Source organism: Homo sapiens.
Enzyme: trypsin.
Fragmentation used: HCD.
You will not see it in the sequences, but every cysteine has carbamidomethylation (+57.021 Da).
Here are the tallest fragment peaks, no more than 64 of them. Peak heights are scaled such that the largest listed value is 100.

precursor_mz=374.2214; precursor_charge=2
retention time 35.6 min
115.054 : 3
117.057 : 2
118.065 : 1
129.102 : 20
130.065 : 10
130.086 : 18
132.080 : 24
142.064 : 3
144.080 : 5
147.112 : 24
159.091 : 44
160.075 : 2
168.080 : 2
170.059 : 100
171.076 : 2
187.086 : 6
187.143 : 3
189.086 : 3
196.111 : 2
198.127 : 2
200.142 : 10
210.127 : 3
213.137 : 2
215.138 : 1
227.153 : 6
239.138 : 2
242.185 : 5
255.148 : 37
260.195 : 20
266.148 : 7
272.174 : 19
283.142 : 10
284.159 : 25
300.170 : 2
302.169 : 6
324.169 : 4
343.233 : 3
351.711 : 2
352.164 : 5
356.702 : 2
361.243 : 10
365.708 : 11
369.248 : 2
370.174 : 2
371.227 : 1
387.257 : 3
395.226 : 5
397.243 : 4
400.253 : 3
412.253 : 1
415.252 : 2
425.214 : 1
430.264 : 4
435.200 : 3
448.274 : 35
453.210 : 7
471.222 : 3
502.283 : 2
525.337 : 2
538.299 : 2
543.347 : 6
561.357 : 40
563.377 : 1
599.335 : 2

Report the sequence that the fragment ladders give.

From precursor m/z 374.2214 and charge 2+, the neutral mass comes to 746.428 Da.

In the y series, reading runs from the C-terminus and begins at water plus a proton (19.018):
y1 147.112: +128.094 = K
y2 260.195: +113.083 = L/I
y3 361.243: +101.048 = T
y4 448.274: +87.031 = S
y5 561.357: +113.083 = L/I
Final y -> MH+: 186.08 = W

Calculated mass 746.433 Da; matched peptide WLSTLK. The ladders do not distinguish L from I.

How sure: 98%
Fragment assignments: 129.10 is y1-H2O, 130.09 is y1-NH3, 147.11 is y1, 159.09 is imm. W, 242.19 is y2-H2O, 260.20 is y2, 272.17 is a2, 284.16 is int LST-H2O, 300.17 is b2, 302.17 is int LST, 343.23 is y3-H2O, 361.24 is y3, 365.71 is precursor-NH3 2+, 415.25 is int LSTL, 430.26 is y4-H2O, 448.27 is y4, 543.35 is y5-H2O, 561.36 is y5